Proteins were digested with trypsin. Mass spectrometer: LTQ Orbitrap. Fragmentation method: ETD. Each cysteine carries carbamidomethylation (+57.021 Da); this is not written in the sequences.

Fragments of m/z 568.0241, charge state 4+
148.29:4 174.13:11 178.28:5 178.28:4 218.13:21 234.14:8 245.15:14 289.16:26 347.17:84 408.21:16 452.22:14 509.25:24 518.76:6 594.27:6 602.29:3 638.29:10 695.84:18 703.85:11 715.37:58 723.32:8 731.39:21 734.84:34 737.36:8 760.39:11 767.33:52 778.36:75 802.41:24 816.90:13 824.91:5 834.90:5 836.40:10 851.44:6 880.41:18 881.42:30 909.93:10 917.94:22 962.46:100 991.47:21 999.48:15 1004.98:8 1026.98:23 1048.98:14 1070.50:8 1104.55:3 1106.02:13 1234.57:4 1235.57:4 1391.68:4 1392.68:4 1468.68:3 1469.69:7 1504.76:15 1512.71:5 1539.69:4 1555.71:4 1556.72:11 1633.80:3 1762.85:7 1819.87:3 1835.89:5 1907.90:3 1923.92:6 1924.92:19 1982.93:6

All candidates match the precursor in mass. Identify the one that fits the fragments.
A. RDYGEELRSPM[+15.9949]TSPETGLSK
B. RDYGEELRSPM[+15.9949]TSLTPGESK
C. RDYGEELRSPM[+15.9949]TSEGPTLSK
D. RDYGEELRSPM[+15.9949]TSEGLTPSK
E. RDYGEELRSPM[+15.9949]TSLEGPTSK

Option: B; peptide: RDYGEELRSPM[+15.9949]TSLTPGESK.

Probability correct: 0.99
Marked peaks: 962.46 [c17++], 347.17 [z3+], 778.36 [c13++], 715.37 [z7+], 767.33 [c6+], 734.84 [c12++], 881.42 [z16++], 289.16 [c2+], 802.41 [z8+], 509.25 [c4+], 1026.98 [c18++], 991.47 [z18++], 731.39 [y7+], 218.13 [z2+], 695.84 [z13++], 880.41 [c7+], 1504.76 [z14+H+], 1048.98 [z19++], 452.22 [c3+], 816.90 [z15++], 174.13 [c1+], 909.93 [z17++], 638.29 [c5+], 1070.50 [c19++], 234.14 [y2+], 1762.85 [z16+H+], 1982.93 [z18+H+], 518.76 [c8++], 1923.92 [c17+], 834.90 [c14++], 1235.57 [z12+H+], 1234.57 [z12+], 1392.68 [z13+H+ isotope], 1391.68 [z13+H+], 1555.71 [c13+], 1468.68 [c12+], 1819.87 [z17+H+], 602.29 [z6+], 1633.80 [z15+H+]